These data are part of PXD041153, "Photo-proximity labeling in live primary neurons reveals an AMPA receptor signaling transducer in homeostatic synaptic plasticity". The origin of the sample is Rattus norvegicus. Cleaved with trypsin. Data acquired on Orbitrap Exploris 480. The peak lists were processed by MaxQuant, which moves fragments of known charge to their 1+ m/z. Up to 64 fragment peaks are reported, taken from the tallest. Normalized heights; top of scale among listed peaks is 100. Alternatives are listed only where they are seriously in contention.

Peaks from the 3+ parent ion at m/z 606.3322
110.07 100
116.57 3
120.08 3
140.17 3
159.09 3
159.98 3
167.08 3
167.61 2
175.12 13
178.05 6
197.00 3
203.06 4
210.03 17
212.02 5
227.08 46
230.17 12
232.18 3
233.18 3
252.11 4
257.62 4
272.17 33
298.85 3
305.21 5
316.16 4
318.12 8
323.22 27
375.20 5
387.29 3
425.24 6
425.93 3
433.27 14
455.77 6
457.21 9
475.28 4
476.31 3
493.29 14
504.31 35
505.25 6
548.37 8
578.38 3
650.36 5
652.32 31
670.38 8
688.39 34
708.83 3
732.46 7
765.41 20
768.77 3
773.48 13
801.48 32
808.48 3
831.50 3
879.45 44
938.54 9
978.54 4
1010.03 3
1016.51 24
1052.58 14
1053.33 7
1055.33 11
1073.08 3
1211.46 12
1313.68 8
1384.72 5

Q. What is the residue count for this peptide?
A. The peptide is 13 residues long.

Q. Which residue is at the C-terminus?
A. Arginine, written R.

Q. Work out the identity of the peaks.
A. 175.12 -> y1, 505.25 -> y4, 652.32 -> y5, 765.41 -> y6, 879.45 -> y7, 1016.51 -> y8, 1313.68 -> y11, 1384.72 -> y12, 433.27 -> b1, 504.31 -> b2, 688.39 -> b4, 801.48 -> b5, 938.54 -> b6, 1052.58 -> b7, 318.12 -> y2-NH3, 670.38 -> b4-H2O, 476.31 -> a2, 773.48 -> a5, 252.11 -> HN internal, 375.20 -> NLF internal, 110.07 -> H immonium, 120.08 -> F immonium, 305.21 -> cleaved tag

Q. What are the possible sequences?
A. (+304.21)-QAPSLHNLFAVC(+57.02)R
Reliability: confident, 99%